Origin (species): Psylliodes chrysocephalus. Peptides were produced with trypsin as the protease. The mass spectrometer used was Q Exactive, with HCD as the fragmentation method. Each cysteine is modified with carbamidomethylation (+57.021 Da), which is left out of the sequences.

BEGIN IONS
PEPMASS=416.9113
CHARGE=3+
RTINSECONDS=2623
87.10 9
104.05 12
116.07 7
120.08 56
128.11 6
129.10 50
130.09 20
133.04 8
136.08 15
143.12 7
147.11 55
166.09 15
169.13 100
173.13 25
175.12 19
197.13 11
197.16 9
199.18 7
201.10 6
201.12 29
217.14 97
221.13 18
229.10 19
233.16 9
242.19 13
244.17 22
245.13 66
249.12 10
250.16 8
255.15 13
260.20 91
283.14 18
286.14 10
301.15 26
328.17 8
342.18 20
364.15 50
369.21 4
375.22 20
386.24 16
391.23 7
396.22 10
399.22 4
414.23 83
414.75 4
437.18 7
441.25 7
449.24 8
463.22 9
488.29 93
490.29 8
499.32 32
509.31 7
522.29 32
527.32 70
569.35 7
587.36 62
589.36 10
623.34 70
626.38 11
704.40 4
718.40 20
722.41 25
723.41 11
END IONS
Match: KGDLIVTFDIK (0.99)
Mods: none
Share of listed intensity explained: 49%
Bonds covered: 8 of 10
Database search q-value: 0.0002
From protein: J domain-containing protein (PSYICH_LOCUS4410, A0A9P0CR77)
Organism: Psylliodes chrysocephalus
Residues whose order the peaks leave open: K1-D3
Fragment assignments: imm. F 120.08; y1-H2O 129.10; y1-NH3 130.09; y1 147.11; y2-H2O 242.19; y2 260.20; b3-H2O 283.14; internal-GDL 286.14; b3 301.15; internal-TFD 364.15; y3 375.22; a4 386.24; b4-H2O 396.22; internal-GDLI 399.22; b4 414.23; internal-VTFD 463.22; a5 499.32; b5-H2O 509.31; y4 522.29; b5 527.32; y5 623.34; b6 626.38; y6-H2O 704.40; y6 722.41
Probably mixed in: LMVPMLK (2+, m/z 416.25): b2 245.13; y3 391.23; b4 441.25; y4 488.29; y5 587.36; y6 718.40